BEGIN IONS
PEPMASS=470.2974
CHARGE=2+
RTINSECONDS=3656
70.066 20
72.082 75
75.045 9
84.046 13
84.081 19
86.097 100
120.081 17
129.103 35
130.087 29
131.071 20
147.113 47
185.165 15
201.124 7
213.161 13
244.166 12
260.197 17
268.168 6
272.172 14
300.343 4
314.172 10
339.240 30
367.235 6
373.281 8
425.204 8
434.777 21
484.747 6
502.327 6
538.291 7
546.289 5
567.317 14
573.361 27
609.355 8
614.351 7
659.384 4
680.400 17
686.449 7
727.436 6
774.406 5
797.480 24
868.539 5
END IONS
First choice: AVT(-h2o)LAEIIK
Probability correct: 0.85
Other candidates: anything else - 0.15
PTMs: dehydration on T3 | Molecular formula: C44H78N10O12 | Theoretical neutral mass: 938.5801 Da | Error: +0.2 ppm | Explained intensity: 69% | Cleavages seen: 7 of 8 | Neutral mass: 938.580 Da
Ion assignments: 72.082 is immonium V; 84.046 is immonium E-H2O; 84.081 is immonium K-NH3; 86.097 is immonium L/I; 129.103 is y1-H2O; 130.087 is y1-NH3; 147.113 is y1; 260.197 is y2; 268.168 is int(T(-h2o)LA); 314.172 is int(LAE); 339.240 is a4; 367.235 is b4; 373.281 is y3; 434.777 is y8²⁺; 502.327 is y4; 567.317 is b6; 573.361 is y5; 680.400 is b7; 686.449 is y6

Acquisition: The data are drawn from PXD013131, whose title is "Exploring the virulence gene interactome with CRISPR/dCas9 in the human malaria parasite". The sample is from Plasmodium falciparum 3D7. Sample conditions: strain: 3D7. Digested with trypsin. Data were collected with HCD fragmentation on Q Exactive HF-X.